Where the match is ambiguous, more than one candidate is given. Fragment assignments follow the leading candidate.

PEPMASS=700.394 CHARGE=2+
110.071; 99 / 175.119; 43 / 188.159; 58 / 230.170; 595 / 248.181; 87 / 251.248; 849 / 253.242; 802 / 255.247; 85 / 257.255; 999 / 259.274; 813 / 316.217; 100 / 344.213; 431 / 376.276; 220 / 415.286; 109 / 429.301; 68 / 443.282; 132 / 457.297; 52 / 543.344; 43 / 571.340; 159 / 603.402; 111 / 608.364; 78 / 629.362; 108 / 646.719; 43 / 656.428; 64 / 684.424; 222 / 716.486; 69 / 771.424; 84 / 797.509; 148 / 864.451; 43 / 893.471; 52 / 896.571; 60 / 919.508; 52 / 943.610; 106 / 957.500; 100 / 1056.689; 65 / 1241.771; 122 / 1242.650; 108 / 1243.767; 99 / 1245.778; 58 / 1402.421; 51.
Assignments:
intact tag: 230.170
a1: 316.217
b1: 344.213
y1: 376.276
a2: 415.286
b2: 443.282
y3: 608.364
b3: 629.362
y4: 771.424
b5: 893.471
y5: 957.500
Shortlist:
#1 (+229.16)-NVWYTMK(+229.16) (prob. 99%)
Mods: a TMT 6/10/11-plex tag on the N-terminus and a TMT 6/10/11-plex tag on K7
Intensity explained: 26%
Bond coverage: 6 of 6
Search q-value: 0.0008
Precursor neutral mass: 1398.773 Da
Order taken from the database: none

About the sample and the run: Derived from Mytilus galloprovincialis. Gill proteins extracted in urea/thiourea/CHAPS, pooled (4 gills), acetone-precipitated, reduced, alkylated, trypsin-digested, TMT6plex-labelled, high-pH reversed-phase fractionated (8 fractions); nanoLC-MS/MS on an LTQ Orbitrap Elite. Experimental condition: run type: fraction series; material: gills; mixed conditions: control, solvent control (acetone) and TDCPP 10 µg/L at 7 and 28 days; extract: high pH reversed-phase peptide fraction; fraction: fraction 8. Protease for the digest: trypsin. Instrument of acquisition: LTQ Orbitrap Elite.